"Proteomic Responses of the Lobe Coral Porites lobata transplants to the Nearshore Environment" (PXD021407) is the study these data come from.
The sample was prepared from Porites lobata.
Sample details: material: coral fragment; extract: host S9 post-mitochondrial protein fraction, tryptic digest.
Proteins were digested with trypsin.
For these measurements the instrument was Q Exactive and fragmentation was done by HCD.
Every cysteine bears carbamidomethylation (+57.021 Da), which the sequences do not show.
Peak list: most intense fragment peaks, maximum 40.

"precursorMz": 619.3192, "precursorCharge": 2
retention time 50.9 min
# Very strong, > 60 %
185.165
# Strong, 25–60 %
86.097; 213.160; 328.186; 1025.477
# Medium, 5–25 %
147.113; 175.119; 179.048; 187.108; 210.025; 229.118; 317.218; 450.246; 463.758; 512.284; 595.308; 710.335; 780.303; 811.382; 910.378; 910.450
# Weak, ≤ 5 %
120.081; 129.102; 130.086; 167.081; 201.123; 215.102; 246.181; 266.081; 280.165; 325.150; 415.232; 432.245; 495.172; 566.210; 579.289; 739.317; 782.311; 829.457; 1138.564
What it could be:
* VLDVTDYDAVK, very high, 99%
PTMs: none
Mass error: +0.1 ppm
Protein: Dehydrogenase/reductase SDR family member 6 (PLOB_00009795, A0ABN8NG99)
Protein positions: 58-68
Protein's organism: Porites lobata
Fragment ions: y1 +K = 147.113 | y2 +V = 246.181 | y3 +A = 317.218 | y4 +D = 432.245 | y5 +Y = 595.308 | y6 +D = 710.335 | y7 +T = 811.382 | y8 +V = 910.450 | y9 +D = 1025.477 | y10 +L = 1138.564 | b2 +VL = 213.160 | b3 +D = 328.186 | y1-H2O = 129.102 | y1-NH3 = 130.086 | a2 = 185.165 | internal-DV-CO = 187.108 | internal-VT = 201.123 | internal-DV = 215.102 | internal-LD = 229.118 | internal-TDYD = 495.172 | immonium L/I = 86.097